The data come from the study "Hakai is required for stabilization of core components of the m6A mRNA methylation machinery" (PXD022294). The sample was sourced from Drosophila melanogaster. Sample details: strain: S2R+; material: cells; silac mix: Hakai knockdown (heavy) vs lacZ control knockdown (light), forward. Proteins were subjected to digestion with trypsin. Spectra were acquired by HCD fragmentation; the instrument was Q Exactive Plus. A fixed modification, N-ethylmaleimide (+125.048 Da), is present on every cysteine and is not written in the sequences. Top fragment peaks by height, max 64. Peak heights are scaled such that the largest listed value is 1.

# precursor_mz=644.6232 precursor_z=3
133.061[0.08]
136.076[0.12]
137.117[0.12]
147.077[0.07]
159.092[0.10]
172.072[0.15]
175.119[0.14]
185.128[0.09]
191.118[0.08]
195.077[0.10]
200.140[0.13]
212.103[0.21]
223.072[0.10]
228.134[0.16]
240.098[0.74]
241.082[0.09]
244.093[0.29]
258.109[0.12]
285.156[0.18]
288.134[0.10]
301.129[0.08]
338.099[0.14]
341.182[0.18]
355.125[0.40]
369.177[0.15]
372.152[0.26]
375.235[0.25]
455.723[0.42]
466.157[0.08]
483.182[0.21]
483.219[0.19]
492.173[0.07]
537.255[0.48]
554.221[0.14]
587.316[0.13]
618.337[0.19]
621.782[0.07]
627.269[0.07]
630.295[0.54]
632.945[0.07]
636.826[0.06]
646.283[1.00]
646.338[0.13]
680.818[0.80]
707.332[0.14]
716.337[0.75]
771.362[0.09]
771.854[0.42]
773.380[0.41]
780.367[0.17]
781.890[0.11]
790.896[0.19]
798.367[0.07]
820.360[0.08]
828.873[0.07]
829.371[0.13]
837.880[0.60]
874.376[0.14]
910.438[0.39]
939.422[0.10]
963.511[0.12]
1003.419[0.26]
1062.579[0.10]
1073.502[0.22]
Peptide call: EQDQATWYHEGPDSLR, 99%
Formula: C83H118N24O30; Calculated monoisotopic mass: 1930.8446 Da; Precursor mass error: +1.7 ppm; Intensity explained: 65%; Bond coverage: 11 of 15; Protein: SD09427p (U4-U6-60K, Q9VVI0); Taxon: Drosophila melanogaster; Stretches of unproven order: E1-Q2, E10-G11, P12-D13, S14-L15
Peak labels: 136.076 -> Y immonium | 159.092 -> W immonium | 175.119 -> y1 | 240.098 -> b2-H2O | 241.082 -> b2-NH3 | 244.093 -> int QD | 258.109 -> b2 | 285.156 -> y5-H2O++ | 288.134 -> int TW | 301.129 -> int YH | 355.125 -> b3-H2O | 372.152 -> int QDQ | 375.235 -> y3 | 455.723 -> y8++ | 483.182 -> b4-H2O | 537.255 -> y9++ | 554.221 -> b5-H2O | 587.316 -> y5 | 621.782 -> y10-NH3++ | 630.295 -> y10++ | 680.818 -> y11++ | 707.332 -> y12-H2O++ | 716.337 -> y12++ | 771.362 -> y13-H2O++ | 771.854 -> y13-NH3++ | 773.380 -> y7 | 780.367 -> y13++ | 828.873 -> y14-H2O++ | 829.371 -> y14-NH3++ | 837.880 -> y14++ | 910.438 -> y8 | 1073.502 -> y9